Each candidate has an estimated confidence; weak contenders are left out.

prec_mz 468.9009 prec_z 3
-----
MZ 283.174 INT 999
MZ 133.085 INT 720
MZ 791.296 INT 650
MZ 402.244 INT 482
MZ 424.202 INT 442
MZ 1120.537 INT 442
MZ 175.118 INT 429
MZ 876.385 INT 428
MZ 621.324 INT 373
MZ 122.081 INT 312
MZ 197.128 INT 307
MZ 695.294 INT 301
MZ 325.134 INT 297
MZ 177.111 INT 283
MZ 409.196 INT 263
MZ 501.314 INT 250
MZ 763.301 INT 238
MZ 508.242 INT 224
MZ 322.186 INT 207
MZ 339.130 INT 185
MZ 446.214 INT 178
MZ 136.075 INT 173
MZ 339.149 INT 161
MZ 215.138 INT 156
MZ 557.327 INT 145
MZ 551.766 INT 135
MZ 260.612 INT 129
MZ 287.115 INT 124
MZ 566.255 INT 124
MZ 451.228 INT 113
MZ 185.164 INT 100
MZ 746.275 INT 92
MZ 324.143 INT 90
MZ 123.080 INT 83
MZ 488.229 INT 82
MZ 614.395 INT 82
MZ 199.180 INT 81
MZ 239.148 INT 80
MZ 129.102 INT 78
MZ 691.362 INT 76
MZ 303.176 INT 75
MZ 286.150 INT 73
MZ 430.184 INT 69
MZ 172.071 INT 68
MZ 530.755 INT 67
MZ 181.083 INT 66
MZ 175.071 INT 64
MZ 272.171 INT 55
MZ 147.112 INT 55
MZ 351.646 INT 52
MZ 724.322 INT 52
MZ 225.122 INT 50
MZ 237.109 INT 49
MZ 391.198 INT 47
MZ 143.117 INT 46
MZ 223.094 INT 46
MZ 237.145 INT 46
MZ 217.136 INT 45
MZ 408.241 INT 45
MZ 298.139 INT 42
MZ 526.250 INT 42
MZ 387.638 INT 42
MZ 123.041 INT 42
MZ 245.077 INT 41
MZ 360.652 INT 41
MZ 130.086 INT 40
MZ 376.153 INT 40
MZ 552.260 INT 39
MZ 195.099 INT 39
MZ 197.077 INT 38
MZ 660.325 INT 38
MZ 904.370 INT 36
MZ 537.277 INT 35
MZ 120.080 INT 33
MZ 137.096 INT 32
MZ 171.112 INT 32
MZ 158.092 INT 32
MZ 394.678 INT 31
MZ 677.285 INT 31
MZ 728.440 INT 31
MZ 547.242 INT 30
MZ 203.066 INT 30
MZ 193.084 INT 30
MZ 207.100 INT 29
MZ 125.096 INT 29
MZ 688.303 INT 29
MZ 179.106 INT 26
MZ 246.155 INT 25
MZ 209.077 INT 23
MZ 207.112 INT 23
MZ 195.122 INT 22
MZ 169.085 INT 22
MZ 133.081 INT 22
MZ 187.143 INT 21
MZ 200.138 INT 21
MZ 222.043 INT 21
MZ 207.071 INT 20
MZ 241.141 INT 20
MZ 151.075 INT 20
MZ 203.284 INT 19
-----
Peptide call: GNLPGAENLVVQR plus a calcium ion in place of two protons (+37.947 Da), site not determined
How sure: very likely
Observed mass: 1403.681 Da
Fragment assignments: {"y1": 175.118, "y2": 303.176, "y3": 402.244, "y4": 501.314, "y5": 614.395, "y6": 728.440, "y10": 1120.537, "b2": 172.071, "b8": 791.296, "y1-NH3": 158.092, "y2-NH3": 286.150, "y10-H2O++": 551.766, "y10-NH3++": 552.260, "a8": 763.301}

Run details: The specimen is from Arabidopsis thaliana. Experimental condition: strain: Col-0; extract: anti-YFP co-immunoprecipitate. Protein cleavage by trypsin. The peptides were measured on Q Exactive. Where isotope peaks gave a fragment's charge, it was converted to its singly charged m/z.